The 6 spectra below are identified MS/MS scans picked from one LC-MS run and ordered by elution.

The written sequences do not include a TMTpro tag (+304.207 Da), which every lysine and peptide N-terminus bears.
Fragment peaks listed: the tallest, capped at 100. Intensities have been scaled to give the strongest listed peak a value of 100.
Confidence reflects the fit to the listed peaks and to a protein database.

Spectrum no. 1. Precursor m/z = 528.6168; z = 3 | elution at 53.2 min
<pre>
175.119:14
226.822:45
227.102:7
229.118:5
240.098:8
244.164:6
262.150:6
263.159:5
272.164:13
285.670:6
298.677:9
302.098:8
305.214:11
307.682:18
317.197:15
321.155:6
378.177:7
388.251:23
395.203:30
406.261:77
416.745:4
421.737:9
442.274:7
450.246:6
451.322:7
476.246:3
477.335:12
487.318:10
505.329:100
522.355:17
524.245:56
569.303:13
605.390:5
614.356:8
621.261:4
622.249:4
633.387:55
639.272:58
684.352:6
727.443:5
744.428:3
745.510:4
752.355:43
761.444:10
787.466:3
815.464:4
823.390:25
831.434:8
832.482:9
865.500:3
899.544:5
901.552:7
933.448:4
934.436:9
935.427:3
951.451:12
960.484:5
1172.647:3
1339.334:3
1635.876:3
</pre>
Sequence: TVQQAIDEGYR, probability 99%
Modified residues: only the fixed ones | Cleavages seen: 9 of 10 | Order not shown by the fragments: G9-Y10
Fragment matches: 175.119 [y1] | 395.203 [y3] | 524.245 [y4] | 639.272 [y5] | 752.355 [y6] | 823.390 [y7] | 951.451 [y8] | 406.261 [b1] | 505.329 [b2] | 633.387 [b3] | 761.444 [b4] | 832.482 [b5] | 321.155 [y2-NH3] | 378.177 [y3-NH3] | 621.261 [y5-H2O] | 622.249 [y5-NH3] | 933.448 [y8-H2O] | 487.318 [b2-H2O] | 477.335 [a2] | 605.390 [a3] | 229.118 [int. ID] | 302.098 [int. DEG] | 305.214 [tag ion]

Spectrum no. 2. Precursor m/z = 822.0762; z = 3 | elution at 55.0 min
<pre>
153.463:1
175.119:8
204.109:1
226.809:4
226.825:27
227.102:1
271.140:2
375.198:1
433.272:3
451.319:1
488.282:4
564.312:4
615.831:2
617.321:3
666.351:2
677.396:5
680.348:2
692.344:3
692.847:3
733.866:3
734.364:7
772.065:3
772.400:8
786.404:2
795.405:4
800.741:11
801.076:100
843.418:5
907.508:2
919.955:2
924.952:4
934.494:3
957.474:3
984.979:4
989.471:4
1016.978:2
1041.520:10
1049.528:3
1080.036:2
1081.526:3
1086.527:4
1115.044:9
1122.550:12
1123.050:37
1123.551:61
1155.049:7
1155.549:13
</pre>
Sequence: QMLQEM[Oxidation]GREPTPEELAER, probability 90%
Modified residues: oxidation on M6 | Cleavages seen: 11 of 17 | Order not shown by the fragments: Q4-E5, G7-E9, P10-T11, P12-E13, A16-E17
Fragment matches: 175.119 [y1] | 375.198 [y3] | 488.282 [y4] | 617.321 [y5] | 843.418 [y7] | 1041.520 [y9] | 692.344 [y12++] | 433.272 [b1] | 564.312 [b2] | 677.396 [b3] | 934.494 [b5] | 1081.526 [b6] | 800.741 [p-CH4SO+++] | 692.847 [y12++ iso1]

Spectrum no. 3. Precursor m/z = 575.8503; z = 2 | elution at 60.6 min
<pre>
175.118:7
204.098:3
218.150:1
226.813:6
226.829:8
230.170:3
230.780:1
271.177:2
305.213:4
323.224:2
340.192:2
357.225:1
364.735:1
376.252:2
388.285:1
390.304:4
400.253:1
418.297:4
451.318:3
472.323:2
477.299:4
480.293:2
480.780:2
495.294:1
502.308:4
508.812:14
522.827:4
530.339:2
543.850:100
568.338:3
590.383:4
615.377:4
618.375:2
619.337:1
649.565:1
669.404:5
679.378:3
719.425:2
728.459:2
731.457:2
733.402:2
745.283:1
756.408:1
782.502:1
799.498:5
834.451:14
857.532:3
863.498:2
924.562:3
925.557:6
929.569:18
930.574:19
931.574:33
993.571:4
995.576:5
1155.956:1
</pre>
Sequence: IGGM[Oxidation]LALR, probability 90%
Modified residues: oxidation on M4 | Cleavages seen: 4 of 7 | Order not shown by the fragments: G2-M4, L5-A6
Fragment matches: 175.118 [y1] | 472.323 [y4] | 733.402 [y7] | 418.297 [b1] | 679.378 [b4] | 863.498 [b6] | 271.177 [y2-NH3] | 669.404 [y7-CH4SO] | 615.377 [b4-CH4SO] | 728.459 [b5-CH4SO] | 799.498 [b6-CH4SO] | 390.304 [a1] | 543.850 [p-CH4SO++] | 305.213 [tag ion]

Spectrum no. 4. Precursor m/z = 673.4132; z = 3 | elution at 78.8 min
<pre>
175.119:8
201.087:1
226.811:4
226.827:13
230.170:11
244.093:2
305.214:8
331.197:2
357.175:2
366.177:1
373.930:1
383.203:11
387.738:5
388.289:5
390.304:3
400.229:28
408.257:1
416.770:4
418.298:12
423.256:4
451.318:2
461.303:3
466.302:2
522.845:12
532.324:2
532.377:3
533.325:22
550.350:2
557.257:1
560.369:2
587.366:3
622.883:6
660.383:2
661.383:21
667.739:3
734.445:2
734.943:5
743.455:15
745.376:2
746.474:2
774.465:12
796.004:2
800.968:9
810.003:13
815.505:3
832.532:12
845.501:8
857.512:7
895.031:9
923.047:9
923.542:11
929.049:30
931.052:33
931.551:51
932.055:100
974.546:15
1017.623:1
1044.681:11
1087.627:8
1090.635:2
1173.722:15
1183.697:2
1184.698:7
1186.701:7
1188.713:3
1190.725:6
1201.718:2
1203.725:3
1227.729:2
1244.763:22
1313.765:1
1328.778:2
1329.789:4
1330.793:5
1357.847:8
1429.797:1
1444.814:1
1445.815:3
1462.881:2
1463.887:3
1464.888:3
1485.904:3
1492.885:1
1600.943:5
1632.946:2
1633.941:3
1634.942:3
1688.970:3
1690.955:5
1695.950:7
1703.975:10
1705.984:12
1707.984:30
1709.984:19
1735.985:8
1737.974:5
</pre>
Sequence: LDQLAEIVKPQR, probability 99%
Modified residues: only the fixed ones | Cleavages seen: 10 of 11 | Order not shown by the fragments: P10-Q11
Fragment matches: 175.119 [y1] | 400.229 [y3] | 832.532 [y4] | 416.770 [y4++] | 466.302 [y5++] | 1044.681 [y6] | 522.845 [y6++] | 1173.722 [y7] | 587.366 [y7++] | 1244.763 [y8] | 622.883 [y8++] | 1357.847 [y9] | 1485.904 [y10] | 743.455 [y10++] | 1600.943 [y11] | 800.968 [y11++] | 418.298 [b1] | 533.325 [b2] | 661.383 [b3] | 774.465 [b4] | 845.501 [b5] | 974.546 [b6] | 1087.627 [b7] | 1186.701 [b8] | 810.003 [b9++] | 383.203 [y3-NH3] | 815.505 [y4-NH3] | 408.257 [y4-NH3++] | 1227.729 [y8-NH3] | 734.445 [y10-H2O++] | 734.943 [y10-NH3++] | 390.304 [a1] | 746.474 [a4] | 667.739 [p-NH3+++] | 357.175 [int. DQL] | 305.214 [tag ion]

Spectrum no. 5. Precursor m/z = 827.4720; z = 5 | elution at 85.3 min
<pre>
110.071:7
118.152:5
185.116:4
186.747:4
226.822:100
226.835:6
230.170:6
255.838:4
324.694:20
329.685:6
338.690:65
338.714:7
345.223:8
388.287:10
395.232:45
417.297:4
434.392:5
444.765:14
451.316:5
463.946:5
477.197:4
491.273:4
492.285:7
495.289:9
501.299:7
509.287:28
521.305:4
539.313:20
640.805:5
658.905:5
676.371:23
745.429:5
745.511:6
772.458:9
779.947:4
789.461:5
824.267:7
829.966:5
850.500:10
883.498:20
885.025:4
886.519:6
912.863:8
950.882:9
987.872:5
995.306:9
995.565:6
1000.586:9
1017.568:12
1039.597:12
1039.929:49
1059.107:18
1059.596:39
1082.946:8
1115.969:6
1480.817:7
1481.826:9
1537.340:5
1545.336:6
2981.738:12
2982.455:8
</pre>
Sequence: FSHLVEPGLNWKPTFIDEVKPVNVEAVR, probability 90%
Modified residues: only the fixed ones | Cleavages seen: 12 of 27 | Order not shown by the fragments: F1-S2, P7-W11, P13-F15, E18-K20, P21-E25, A26-R28
Fragment matches: 345.223 [y3] | 883.498 [y8] | 772.458 [y11++] | 829.966 [y12++] | 886.519 [y13++] | 1059.107 [y16++] | 850.500 [y17+++] | 1039.597 [y22+++] | 539.313 [b2] | 676.371 [b3] | 338.690 [b3++] | 789.461 [b4] | 395.232 [b4++] | 444.765 [b5++] | 1017.568 [b6] | 509.287 [b6++] | 521.305 [b2-H2O] | 329.685 [b3-H2O++] | 1000.586 [int. PGLNWK] | 110.071 [imm(H)]

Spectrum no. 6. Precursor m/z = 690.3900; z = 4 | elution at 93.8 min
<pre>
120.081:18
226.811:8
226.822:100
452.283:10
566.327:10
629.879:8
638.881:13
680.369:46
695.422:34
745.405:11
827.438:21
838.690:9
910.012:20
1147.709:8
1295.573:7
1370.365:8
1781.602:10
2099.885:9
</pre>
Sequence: FNNFINDSLLEGAIDALKR, probability 90%
Modified residues: only the fixed ones | Cleavages seen: 8 of 18 | Order not shown by the fragments: N6-L9, G12-R19
Fragment matches: 1147.709 [y8] | 638.881 [y9++] | 695.422 [y10++] | 910.012 [y14++] | 452.283 [b1] | 566.327 [b2] | 680.369 [b3] | 827.438 [b4] | 629.879 [y9-H2O++] | 120.081 [imm(F)]

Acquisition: Proteolysis: trypsin. The instrument was Orbitrap Fusion Lumos.